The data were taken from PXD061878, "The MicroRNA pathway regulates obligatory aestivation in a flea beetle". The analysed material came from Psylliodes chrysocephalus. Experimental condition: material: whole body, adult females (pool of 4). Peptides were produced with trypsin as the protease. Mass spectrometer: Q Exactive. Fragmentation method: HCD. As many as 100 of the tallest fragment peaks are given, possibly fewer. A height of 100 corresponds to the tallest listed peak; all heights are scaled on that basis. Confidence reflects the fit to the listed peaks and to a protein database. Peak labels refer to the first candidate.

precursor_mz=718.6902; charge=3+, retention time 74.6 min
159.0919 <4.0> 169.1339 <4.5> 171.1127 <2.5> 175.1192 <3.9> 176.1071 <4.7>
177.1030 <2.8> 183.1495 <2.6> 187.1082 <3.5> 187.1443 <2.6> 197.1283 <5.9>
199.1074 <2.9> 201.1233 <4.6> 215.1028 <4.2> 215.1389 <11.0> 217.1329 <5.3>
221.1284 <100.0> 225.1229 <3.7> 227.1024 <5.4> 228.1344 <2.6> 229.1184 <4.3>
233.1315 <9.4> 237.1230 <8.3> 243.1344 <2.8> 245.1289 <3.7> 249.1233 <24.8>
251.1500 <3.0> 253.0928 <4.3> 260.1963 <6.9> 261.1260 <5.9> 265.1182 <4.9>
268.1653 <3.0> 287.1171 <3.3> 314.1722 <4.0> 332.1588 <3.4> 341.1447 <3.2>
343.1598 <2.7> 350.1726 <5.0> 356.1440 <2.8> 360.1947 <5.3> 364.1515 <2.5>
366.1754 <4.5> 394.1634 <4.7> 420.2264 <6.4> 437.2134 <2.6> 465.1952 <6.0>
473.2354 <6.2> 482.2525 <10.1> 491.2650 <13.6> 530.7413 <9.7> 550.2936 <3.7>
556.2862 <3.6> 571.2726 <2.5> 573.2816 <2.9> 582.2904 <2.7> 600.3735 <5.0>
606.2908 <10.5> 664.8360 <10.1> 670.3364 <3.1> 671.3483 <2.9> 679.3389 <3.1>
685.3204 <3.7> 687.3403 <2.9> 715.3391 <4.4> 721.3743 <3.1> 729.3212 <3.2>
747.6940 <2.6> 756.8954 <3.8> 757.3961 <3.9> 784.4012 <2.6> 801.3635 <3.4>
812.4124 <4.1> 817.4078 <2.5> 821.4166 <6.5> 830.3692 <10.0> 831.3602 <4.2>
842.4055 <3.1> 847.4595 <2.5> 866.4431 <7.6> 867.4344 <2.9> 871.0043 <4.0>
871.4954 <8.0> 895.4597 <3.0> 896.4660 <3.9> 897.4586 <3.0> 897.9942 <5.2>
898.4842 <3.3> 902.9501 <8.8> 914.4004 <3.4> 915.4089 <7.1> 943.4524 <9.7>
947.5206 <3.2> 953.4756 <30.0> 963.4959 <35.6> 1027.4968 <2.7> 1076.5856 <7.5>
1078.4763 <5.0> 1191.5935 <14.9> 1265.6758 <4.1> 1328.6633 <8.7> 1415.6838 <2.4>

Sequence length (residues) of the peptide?
It contains 18 residues.

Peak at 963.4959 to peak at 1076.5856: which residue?
Delta = 113.0897; match: leucine or isoleucine (L/I) (residue mass 113.0841).

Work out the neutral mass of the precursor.
Applying (m/z − 1.00728) × 3 yields 2153.049 Da.

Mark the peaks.
260.1963,y2 +LK
420.2264,y3 +C[+57.0215]
491.2650,y4 +A
606.2908,y5 +D
360.1947,y6 2+ +L
866.4431,y7 +F
963.4959,y8 +P
482.2525,y8 2+
1076.5856,y9 +L
1191.5935,y10 +D
1328.6633,y11 +H
664.8360,y11 2+
721.3743,y12 2+ +L
756.8954,y13 2+ +A
821.4166,y14 2+ +E
902.9501,y15 2+ +Y
953.4756,y16 2+ +T
249.1233,b2 +TF
350.1726,b3 +T
1078.4763,b9
812.4124,y14-H2O 2+
332.1588,b3-H2O
530.7413,b9-H2O 2+
221.1284,a2
201.1233,DL-CO internal
217.1329,PF-CO internal
229.1184,DL internal
237.1230,TY-CO internal
245.1289,PF internal
251.1500,LH internal
253.0928,HD internal
265.1182,TY internal
314.1722,EAL internal
364.1515,YEA internal
366.1754,LHD internal
394.1634,TYE internal
437.2134,ALHD internal
465.1952,TYEA internal
473.2354,DLPF internal
757.3961,y13 2+ isotope

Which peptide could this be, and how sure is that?
TFTYEALHDLPFLDAC[+57.0215]LK - very high

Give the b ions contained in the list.
b2, b3 and b9.

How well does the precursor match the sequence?
-0.7 ppm, based on a calculated m/z of 718.6907.

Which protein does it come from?
Cytochrome P450 (PSYICH_LOCUS11538, A0A9P0GI74), residues 336 to 353.

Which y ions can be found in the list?
y2, y3, y4, y5, y6, y7, y8, y9, y10, y11, y12, y13, y14, y15 and y16.